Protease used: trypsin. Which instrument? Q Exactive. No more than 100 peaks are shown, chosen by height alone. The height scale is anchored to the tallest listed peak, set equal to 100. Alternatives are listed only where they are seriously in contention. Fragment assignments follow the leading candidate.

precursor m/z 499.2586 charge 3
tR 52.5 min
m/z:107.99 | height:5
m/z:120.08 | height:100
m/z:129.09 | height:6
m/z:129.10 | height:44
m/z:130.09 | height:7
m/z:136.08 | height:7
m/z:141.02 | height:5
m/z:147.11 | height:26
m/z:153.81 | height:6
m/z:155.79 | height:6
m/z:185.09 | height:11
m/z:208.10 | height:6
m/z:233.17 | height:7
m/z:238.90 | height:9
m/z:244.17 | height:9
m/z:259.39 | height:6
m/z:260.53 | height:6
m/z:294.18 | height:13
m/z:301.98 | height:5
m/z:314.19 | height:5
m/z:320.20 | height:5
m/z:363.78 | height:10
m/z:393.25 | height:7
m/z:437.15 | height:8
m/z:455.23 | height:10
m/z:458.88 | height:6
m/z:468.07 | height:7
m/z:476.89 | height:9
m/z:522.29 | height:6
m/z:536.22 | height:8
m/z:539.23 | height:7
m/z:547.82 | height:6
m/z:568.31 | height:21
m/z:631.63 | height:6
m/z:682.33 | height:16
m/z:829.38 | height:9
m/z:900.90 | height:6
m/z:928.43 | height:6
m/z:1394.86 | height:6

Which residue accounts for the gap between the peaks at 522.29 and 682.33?
The gap is 160.04, which matches cysteine (C) with carbamidomethylation, residue mass 160.03.

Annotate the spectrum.
mz,ion
120.08,imm(F)
129.10,y1-H2O+
130.09,y1-NH3+
147.11,y1+
185.09,a2+
294.18,y2+
393.25,y3+
437.15,int(FC(cam)E)
455.23,b4+
522.29,y4+
536.22,int(VFC(cam)E)
568.31,b5+
682.33,y5+
829.38,y6+

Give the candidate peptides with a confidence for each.
DPNKLVFC(cam)EVFK (prob. 99%)

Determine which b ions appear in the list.
b4 and b5.

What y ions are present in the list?
y1, y2, y3, y4, y5 and y6.